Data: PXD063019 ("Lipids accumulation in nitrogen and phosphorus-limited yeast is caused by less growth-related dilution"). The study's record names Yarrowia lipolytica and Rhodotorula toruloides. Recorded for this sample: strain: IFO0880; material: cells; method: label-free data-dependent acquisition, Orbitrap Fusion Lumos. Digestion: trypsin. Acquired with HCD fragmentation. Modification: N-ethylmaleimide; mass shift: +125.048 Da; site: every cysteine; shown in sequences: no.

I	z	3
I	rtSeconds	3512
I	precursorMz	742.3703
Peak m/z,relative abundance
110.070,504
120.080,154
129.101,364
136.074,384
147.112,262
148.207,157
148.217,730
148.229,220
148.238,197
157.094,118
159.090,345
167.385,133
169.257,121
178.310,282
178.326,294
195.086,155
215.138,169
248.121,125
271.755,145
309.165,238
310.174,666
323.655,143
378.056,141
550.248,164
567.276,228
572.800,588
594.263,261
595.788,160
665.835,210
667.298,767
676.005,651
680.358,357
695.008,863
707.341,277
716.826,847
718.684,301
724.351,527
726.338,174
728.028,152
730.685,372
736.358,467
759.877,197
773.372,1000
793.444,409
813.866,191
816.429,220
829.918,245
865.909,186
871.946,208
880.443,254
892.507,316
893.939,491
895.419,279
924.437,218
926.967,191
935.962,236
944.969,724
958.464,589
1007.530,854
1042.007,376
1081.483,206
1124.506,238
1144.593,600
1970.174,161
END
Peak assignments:
* 147.11 = y1+
* 310.17 = y2+
* 567.28 = y4+
* 680.36 = y5+
* 793.44 = y6+
* 892.51 = y7+
* 1007.53 = y8+
* 1144.59 = y9+
* 572.80 = y9++
* 665.84 = y10++
* 759.88 = y12++
* 816.43 = y13++
* 880.44 = y14++
* 944.97 = y15++
* 676.01 = y16+++
* 1042.01 = y17++
* 695.01 = y17+++
* 718.68 = y18+++
* 594.26 = b6+
* 707.34 = b7+
* 895.42 = b9+
* 1081.48 = b10+
* 667.30 = b12++
* 716.83 = b13++
* 773.37 = b14++
* 829.92 = b15++
* 893.94 = b16++
* 958.46 = b17++
* 129.10 = y1-H2O+
* 550.25 = y4-NH3+
* 871.95 = y14-NH3++
* 935.96 = y15-H2O++
* 736.36 = parent-H2O+++
* 195.09 = internal GH
* 110.07 = immonium H
* 136.07 = immonium Y
* 159.09 = immonium W
Peptide matches:
1) AAGHEQLSTWHDVLIQEYK (0.99)
PTMs: none
Elemental formula: C100H149N27O31
Monoisotopic mass: 2224.0913 Da
Precursor error: -1.0 ppm
Bond coverage: 17 of 18
Species: Rhodotorula toruloides